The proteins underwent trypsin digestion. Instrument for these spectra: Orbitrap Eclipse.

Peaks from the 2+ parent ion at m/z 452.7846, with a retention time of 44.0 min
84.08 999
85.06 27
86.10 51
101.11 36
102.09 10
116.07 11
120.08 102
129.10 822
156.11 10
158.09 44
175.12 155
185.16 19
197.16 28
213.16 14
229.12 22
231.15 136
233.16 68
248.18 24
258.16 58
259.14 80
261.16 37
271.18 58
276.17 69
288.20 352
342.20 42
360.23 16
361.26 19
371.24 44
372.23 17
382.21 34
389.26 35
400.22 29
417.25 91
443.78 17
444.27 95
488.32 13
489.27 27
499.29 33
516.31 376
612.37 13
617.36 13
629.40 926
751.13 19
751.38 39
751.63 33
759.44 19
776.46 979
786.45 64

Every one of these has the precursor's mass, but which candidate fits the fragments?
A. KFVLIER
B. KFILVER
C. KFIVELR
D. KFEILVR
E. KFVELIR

Final answer: C, KFIVELR. Matched ions (b and y): 6 for A, 6 for B, 10 for C, 4 for D and 6 for E.

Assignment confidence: very strong, 99%
Ions assigned:
84.08 immonium K-NH3
86.10 immonium L/I
101.11 a1+
120.08 immonium F
158.09 y1-NH3+
175.12 y1+
185.16 internal IV-CO
213.16 internal IV
229.12 internal VE
233.16 internal FI-CO
248.18 a2+
258.16 b2-H2O+
259.14 b2-NH3+
261.16 internal FI
271.18 y2-NH3+
276.17 b2+
288.20 y2+
342.20 internal IVE
360.23 internal FIV
361.26 a3+
371.24 b3-H2O+
372.23 b3-NH3+
389.26 b3+
400.22 y3-NH3+
417.25 y3+
443.78 p-H2O++
444.27 p-NH3++
488.32 b4+
489.27 internal FIVE
499.29 y4-NH3+
516.31 y4+
612.37 y5-NH3+
617.36 b5+
629.40 y5+
759.44 y6-NH3+
776.46 y6+